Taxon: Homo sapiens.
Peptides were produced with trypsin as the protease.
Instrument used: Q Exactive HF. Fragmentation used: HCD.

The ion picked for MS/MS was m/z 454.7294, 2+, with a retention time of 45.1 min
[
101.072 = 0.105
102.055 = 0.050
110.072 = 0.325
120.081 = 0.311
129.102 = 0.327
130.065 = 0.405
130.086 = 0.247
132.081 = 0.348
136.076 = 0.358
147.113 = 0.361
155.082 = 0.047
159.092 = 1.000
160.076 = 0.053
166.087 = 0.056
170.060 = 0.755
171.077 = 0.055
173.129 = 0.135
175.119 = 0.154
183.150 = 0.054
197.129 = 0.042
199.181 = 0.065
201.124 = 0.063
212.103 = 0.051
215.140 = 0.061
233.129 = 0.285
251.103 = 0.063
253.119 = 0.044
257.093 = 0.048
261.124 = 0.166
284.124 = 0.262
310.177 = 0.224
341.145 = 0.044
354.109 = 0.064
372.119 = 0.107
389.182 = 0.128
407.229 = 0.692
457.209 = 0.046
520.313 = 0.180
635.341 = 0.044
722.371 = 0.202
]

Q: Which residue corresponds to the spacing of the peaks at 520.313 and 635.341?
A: That is a gap of 115.028, so it matches aspartate (D) (residue mass 115.027).

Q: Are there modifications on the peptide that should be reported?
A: No reportable modification.

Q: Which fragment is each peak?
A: 147.113: y1+ +K, 310.177: y2+ +Y, 407.229: y3+ +P, 520.313: y4+ +L, 635.341: y5+ +D, 722.371: y6+ +S, 129.102: y1-H2O+, 130.086: y1-NH3+, 233.129: int PY-CO, 261.124: int PY, 136.076: imm. Y, 159.092: imm. W

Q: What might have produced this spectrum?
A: {"WSDLPYK": "99%"}

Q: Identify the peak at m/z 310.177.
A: At m/z 310.177 the ion is y2+, which denotes the last 2 residues (YK), charge 1+.

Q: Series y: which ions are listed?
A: y1, y2, y3, y4, y5 and y6.